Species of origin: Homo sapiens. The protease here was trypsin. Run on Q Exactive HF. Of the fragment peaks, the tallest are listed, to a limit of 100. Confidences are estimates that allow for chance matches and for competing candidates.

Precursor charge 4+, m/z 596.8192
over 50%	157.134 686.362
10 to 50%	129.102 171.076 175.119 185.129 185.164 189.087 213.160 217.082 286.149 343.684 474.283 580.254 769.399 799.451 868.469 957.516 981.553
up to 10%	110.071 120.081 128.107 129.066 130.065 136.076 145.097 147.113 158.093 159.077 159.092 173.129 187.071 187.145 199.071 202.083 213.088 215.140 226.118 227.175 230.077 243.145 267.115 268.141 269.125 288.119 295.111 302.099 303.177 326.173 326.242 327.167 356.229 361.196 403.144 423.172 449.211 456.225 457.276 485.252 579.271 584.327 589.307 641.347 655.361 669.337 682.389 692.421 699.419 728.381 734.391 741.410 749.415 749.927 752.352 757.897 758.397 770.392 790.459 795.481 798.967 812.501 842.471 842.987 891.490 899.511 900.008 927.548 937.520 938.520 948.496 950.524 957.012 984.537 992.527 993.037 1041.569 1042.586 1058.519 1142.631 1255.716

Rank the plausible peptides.
#1 ALTDADNSVNKLTNKLPDLWR [99%]

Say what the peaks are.
a(2)+ (157.134), y(1)-NH3+ (158.093), DA-CO internal (159.077), Imm-W (159.092), y(1)+ (175.119), b(2)+ (185.129), DA internal (187.071), LT-CO internal (187.145), TD-CO internal (189.087), TD-H2O internal (199.071), NS internal (202.083), PD internal (213.088), LT internal (215.140), TD internal (217.082), DN internal (230.077), NK internal (243.145), y(4)-H2O++ (286.149), TDA internal (288.119), DAD internal (302.099), LPD internal (326.173), y(5)++ (343.684), NKL internal (356.229), y(2)+ (361.196), TDAD internal (403.144), NKLT internal (457.276), y(3)+ (474.283), y(4)+ (589.307), y(5)-NH3+ (669.337), y(5)+ (686.362), y(11)++ (692.421), y(13)-NH3++ (790.459), y(13)++ (798.967), y(6)+ (799.451), y(14)++ (842.471), y(15)++ (899.511), y(7)+ (927.548), y(16)-NH3++ (948.496), y(16)++ (957.012), y(16)++ iso1 (957.516), y(17)++ (992.527), y(17)++ iso1 (993.037), y(8)+ (1041.569), y(9)+ (1142.631), y(10)+ (1255.716)

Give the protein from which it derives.
Laminin subunit alpha-3 (LAMA3, Q16787), residues 2331 to 2351.

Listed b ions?
b2.

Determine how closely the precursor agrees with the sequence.
Theoretical m/z = 596.8197, thus error = -0.8 ppm.

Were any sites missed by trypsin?
Yes: after K11 and K15 (2 in all).